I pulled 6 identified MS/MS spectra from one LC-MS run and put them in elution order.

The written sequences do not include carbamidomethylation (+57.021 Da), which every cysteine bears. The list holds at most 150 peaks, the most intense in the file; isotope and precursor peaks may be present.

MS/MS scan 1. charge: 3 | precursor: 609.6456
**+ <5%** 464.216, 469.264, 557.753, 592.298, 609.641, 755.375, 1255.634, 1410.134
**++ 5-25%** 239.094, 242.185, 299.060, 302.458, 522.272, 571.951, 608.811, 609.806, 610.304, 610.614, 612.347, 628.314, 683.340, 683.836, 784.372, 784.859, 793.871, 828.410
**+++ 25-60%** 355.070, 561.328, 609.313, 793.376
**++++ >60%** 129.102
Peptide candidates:
1) LKSDQPDSKTDTINHK: good
Elemental formula: C76H127N23O29 | Explained intensity: 52% | Backbone bonds with an ion: 6 of 15
Annotated peaks:
  129.102 y1-H2O
  242.185 b2
  522.272 y9 2+
  571.951 y15 3+
  609.641 precursor 3+
  612.347 y5
  628.314 y11 2+
  683.340 y12-H2O 2+
  683.836 y12-NH3 2+
  784.372 b7
  784.859 y14-NH3 2+
  793.376 y14 2+
  793.871 y14 2+ isotope
  828.410 y7
  1255.634 y11

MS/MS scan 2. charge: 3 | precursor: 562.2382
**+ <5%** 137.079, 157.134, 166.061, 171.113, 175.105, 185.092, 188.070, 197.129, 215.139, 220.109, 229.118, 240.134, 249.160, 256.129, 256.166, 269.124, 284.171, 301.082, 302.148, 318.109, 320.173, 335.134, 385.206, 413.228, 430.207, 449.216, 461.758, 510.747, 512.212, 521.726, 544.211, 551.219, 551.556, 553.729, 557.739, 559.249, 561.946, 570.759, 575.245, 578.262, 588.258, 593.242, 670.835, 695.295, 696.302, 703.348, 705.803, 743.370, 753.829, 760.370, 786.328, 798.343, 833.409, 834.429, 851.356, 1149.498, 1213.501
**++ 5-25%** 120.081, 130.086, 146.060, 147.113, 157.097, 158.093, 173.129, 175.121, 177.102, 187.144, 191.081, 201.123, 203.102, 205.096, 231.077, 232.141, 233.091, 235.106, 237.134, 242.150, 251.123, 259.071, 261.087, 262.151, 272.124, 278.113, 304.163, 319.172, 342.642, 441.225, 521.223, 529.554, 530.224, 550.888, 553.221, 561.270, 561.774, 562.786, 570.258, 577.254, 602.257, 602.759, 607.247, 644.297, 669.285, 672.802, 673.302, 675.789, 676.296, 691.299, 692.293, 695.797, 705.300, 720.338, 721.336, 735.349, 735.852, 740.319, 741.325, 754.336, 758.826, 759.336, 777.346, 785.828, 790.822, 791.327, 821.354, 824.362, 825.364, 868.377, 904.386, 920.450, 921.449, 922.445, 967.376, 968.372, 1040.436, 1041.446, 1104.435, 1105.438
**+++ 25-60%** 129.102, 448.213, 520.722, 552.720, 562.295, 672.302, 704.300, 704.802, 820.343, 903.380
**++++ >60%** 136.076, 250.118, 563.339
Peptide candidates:
1) NYGFVHM[+15.9949]ENEESGR: firm
Elemental formula: C70H101N21O26S | Explained intensity: 59% | Backbone bonds with an ion: 13 of 13
Annotated peaks:
  120.081 imm F
  136.076 imm Y
  137.079 imm Y isotope
  158.093 y1-NH3
  175.121 y1
  177.102 internal GF-CO
  205.096 internal GF
  232.141 y2
  237.134 internal VH
  250.118 a2
  251.123 a2 isotope
  261.087 b2-NH3
  278.113 b2
  302.148 y3-NH3
  304.163 internal GFV
  318.109 b3-NH3
  319.172 y3
  320.173 y3 isotope
  335.134 b3
  430.207 y4-H2O
  441.225 internal GFVH
  448.213 y4
  449.216 y4 isotope
  520.722 y9-CH4SO 2+
  521.223 y9-CH4SO 2+ isotope
  521.726 y9-CH4SO 2+ 2nd isotope
  544.211 y9-NH3 2+
  552.720 y9 2+
  553.221 y9 2+ isotope
  559.249 y5-H2O
  570.258 y10-CH4SO 2+
  570.759 y10-CH4SO 2+ isotope
  577.254 y5
  578.262 y5 isotope
  602.257 y10 2+
  602.759 y10 2+ isotope
  672.302 y12-CH4SO 2+
  672.802 y12-CH4SO 2+ isotope
  673.302 y12-CH4SO 2+ 2nd isotope
  675.789 y11 2+
  676.296 y11 2+ isotope
  691.299 y6
  695.295 y12-H2O 2+
  704.300 y12 2+
  704.802 y12 2+ isotope
  705.300 y12 2+ 2nd isotope
  705.803 y12 2+ 3rd isotope
  753.829 y13-CH4SO 2+
  754.336 y13-CH4SO 2+ isotope
  785.828 y13 2+
  786.328 y13 2+ isotope
  820.343 y7
  821.354 y7 isotope
  903.380 y8-CH4SO
  904.386 y8-CH4SO isotope
  967.376 y8
  968.372 y8 isotope
  1040.436 y9-CH4SO
  1041.446 y9-CH4SO isotope
  1104.435 y9
  1105.438 y9 isotope

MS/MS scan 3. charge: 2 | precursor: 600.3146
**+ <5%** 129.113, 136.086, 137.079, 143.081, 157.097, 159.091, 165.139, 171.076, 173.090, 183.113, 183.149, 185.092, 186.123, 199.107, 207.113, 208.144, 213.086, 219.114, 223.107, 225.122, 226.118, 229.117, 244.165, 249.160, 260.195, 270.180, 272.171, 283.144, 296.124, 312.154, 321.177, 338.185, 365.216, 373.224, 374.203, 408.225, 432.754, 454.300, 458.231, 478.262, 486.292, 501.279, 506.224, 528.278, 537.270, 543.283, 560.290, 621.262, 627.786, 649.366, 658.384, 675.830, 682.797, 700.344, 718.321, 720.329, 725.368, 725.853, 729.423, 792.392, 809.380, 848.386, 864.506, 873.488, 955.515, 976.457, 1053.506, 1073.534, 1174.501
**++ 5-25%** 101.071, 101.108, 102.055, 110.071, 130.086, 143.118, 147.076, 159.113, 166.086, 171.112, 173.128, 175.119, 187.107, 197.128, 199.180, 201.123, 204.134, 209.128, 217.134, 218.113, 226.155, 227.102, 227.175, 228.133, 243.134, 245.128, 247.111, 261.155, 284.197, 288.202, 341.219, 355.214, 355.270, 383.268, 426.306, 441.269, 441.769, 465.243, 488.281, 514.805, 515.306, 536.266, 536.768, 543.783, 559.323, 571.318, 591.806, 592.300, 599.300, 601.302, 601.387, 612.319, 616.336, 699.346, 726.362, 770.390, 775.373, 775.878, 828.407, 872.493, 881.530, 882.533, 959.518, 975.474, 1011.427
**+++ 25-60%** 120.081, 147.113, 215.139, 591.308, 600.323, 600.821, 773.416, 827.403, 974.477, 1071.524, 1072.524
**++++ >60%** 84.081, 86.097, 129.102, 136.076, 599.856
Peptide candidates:
1) KPFGASFGFGGK: firm
Elemental formula: C58H82N14O14 | Explained intensity: 37% | Backbone bonds with an ion: 11 of 11
Annotated peaks:
  84.081 imm K-NH3
  101.108 a1
  120.081 imm F
  129.102 y1-H2O
  130.086 y1-NH3
  147.113 y1
  186.123 y2-H2O
  187.107 y2-NH3
  204.134 y2
  208.144 b2-H2O
  209.128 b2-NH3
  226.155 b2
  261.155 y3
  355.214 b3-H2O
  373.224 b3
  408.225 y4
  465.243 y5
  501.279 b5
  536.266 y11 2+
  536.768 y11 2+ isotope
  537.270 y11 2+ 2nd isotope
  591.308 precursor-H2O 2+
  591.806 precursor-H2O 2+ isotope
  612.319 y6
  699.346 y7
  700.344 y7 isotope
  770.390 y8
  775.373 b8-NH3
  792.392 b8
  827.403 y9
  828.407 y9 isotope
  974.477 y10
  975.474 y10 isotope
  1053.506 b11
  1071.524 y11
  1072.524 y11 isotope
  1073.534 y11 2nd isotope

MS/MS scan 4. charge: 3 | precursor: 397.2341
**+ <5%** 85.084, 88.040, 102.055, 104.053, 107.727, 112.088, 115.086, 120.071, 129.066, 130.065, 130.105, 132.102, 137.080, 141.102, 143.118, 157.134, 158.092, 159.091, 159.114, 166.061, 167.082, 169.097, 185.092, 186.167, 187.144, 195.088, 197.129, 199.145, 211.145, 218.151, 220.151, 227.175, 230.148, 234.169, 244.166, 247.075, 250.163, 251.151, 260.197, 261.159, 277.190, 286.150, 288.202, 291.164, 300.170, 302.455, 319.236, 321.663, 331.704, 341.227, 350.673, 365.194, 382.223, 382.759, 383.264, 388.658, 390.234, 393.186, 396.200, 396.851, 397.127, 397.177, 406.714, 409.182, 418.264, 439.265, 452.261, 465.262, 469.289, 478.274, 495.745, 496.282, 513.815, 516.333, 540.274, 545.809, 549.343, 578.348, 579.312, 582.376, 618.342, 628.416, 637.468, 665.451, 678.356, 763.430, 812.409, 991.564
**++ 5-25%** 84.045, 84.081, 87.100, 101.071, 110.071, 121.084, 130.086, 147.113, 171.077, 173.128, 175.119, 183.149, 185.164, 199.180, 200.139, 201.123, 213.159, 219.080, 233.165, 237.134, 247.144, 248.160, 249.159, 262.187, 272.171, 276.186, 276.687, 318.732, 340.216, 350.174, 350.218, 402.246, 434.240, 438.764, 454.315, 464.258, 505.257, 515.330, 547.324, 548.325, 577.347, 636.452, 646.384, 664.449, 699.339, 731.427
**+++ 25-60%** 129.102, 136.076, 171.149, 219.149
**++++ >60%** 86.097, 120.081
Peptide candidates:
1) VVDIKDM[+15.9949]LKL: firm
Elemental formula: C53H96N12O16S | Explained intensity: 19% | Backbone bonds with an ion: 7 of 9
Annotated peaks:
  84.081 imm K-NH3
  85.084 imm K-NH3 isotope
  86.097 imm L/I
  87.100 imm L/I isotope
  88.040 imm D
  104.053 imm M
  132.102 y1
  171.149 a2
  187.144 y3 2+
  199.145 b2
  260.197 y2
  382.223 y6 2+
  438.764 y7 2+
  439.265 y7 2+ isotope
  496.282 y8 2+
  513.815 y9-CH4SO 2+
  545.809 y9 2+
  763.430 y6
  991.564 y8

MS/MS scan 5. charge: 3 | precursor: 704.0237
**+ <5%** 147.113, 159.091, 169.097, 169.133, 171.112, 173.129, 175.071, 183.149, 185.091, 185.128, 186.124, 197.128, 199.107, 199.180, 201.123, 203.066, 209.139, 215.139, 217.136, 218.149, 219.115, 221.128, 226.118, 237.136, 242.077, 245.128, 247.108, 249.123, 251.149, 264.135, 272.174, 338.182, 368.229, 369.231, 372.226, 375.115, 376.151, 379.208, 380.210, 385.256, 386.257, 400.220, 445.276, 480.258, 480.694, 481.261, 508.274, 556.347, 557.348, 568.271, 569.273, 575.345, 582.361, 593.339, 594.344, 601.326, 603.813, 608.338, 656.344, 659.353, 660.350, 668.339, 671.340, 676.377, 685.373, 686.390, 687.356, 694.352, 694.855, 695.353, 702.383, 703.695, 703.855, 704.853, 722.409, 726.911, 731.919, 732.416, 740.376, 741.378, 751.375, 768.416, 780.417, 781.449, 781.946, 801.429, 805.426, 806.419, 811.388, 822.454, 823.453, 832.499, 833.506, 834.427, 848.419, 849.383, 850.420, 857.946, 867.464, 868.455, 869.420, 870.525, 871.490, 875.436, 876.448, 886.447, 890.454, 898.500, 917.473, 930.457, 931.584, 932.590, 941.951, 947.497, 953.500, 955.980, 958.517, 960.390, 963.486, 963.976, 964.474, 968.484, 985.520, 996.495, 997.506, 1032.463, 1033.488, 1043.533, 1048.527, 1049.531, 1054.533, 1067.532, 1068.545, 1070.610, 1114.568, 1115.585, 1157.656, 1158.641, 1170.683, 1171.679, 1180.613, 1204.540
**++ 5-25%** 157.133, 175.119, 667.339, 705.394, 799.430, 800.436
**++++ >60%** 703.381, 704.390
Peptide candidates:
1) AIEEGSNKTLAESLVTEYR: firm
Elemental formula: C90H148N24O34 | Explained intensity: 11% | Backbone bonds with an ion: 11 of 18 | Protein: 3-hydroxyisobutyryl-CoA hydrolase, mitochondrial (A0A7M7QK53)
Annotated peaks:
  157.133 a2
  175.119 y1
  185.128 b2
  338.182 y2
  568.271 y4
  569.273 y4 isotope
  667.339 y5
  668.339 y5 isotope
  780.417 y6
  811.388 b8-H2O
  834.427 y15 2+
  850.420 y7-NH3
  867.464 y7
  890.454 y16-NH3 2+
  930.457 b9
  963.486 y17 2+
  968.484 b18 2+
  996.495 y8
  997.506 y8 isotope
  1043.533 b10
  1067.532 y9
  1114.568 b11
  1180.613 y10

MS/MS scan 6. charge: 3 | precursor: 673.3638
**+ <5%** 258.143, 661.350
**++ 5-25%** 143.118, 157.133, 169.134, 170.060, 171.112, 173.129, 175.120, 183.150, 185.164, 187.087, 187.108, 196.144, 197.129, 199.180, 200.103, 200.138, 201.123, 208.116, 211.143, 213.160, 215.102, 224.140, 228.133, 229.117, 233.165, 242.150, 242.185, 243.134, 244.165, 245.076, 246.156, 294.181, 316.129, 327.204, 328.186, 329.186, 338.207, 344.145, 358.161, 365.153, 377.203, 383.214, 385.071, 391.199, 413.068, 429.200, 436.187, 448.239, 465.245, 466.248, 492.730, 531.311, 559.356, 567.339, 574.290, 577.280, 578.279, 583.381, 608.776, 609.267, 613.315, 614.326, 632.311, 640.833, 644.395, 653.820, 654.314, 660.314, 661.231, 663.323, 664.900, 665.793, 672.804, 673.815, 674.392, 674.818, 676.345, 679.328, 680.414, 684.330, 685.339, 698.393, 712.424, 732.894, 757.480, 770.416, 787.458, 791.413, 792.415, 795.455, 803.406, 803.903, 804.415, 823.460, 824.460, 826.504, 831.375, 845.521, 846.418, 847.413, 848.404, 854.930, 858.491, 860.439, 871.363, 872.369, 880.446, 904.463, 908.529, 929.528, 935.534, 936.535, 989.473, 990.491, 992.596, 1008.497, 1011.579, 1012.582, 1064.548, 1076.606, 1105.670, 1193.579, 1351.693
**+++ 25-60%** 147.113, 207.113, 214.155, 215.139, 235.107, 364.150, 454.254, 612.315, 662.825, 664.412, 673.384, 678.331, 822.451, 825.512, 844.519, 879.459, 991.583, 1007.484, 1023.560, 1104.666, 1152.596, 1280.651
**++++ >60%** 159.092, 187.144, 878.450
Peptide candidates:
1) IKEIVELWESLTEATEK: firm
Elemental formula: C91H148N20O31 | Explained intensity: 21% | Backbone bonds with an ion: 12 of 16
Annotated peaks:
  147.113 y1
  159.092 imm W
  242.185 b2
  258.143 y2-H2O
  377.203 y3
  448.239 y4
  577.280 y5
  578.279 y5 isotope
  583.381 b5
  614.326 b10 2+
  653.820 y11 2+
  660.314 y6-H2O
  678.331 y6
  679.328 y6 isotope
  712.424 b6
  791.413 y7
  792.415 y7 isotope
  825.512 b7
  860.439 y8-H2O
  878.450 y8
  879.459 y8 isotope
  880.446 y15-NH3 2+
  989.473 y9-H2O
  1007.484 y9
  1011.579 b8
  1012.582 b8 isotope
  1193.579 y10

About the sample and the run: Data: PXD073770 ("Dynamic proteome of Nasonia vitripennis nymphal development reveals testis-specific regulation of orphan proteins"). Taxon: Nasonia vitripennis. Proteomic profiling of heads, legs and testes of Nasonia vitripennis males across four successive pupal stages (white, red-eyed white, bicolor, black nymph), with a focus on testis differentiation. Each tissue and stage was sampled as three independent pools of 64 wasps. Digested with trypsin. MS used: Q Exactive HF.